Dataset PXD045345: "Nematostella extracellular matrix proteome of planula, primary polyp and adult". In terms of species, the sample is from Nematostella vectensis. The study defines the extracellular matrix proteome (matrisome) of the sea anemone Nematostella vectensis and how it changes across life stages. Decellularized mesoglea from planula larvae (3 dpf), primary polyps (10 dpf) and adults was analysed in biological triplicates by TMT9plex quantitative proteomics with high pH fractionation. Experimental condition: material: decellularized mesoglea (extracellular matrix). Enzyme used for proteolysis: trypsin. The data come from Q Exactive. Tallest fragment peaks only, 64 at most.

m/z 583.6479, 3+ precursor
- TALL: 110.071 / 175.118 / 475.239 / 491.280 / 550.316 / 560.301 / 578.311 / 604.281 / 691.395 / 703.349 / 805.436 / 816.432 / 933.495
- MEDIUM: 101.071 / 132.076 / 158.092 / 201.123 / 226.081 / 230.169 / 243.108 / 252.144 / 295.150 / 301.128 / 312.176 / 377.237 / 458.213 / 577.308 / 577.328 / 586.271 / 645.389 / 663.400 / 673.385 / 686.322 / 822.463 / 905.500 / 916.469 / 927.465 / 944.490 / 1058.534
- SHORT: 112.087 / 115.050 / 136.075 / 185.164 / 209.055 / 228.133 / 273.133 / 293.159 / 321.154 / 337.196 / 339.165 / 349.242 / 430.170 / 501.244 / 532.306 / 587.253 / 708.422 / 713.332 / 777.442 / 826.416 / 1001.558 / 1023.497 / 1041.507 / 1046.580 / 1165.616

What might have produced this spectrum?
* [TMT6plex]-FNSLNQLVEYHR | confident, 99%

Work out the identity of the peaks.
175.118	y1
312.176	y2
475.239	y3
604.281	y4
703.349	y5
816.432	y6
944.490	y7
1058.534	y8
377.237	b1
491.280	b2
578.311	b3
691.395	b4
805.436	b5
933.495	b6
1046.580	b7
158.092	y1-NH3
295.150	y2-NH3
458.213	y3-NH3
586.271	y4-H2O
587.253	y4-NH3
686.322	y5-NH3
927.465	y7-NH3
1041.507	y8-NH3
577.308	y9-H2O++
560.301	b3-H2O
673.385	b4-H2O
916.469	b6-NH3
349.242	a1
550.316	a3
663.400	a4
777.442	a5
905.500	a6
201.123	internal-SL
228.133	internal-LN
243.108	internal-NQ
273.133	internal-YH-CO
301.128	internal-YH
430.170	internal-EYH
101.071	immonium Q
110.071	immonium H
112.087	immonium R-NH3
136.075	immonium Y
230.169	tag ion

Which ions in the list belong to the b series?
b1, b2, b3, b4, b5, b6 and b7.

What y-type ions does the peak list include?
y1, y2, y3, y4, y5, y6, y7 and y8.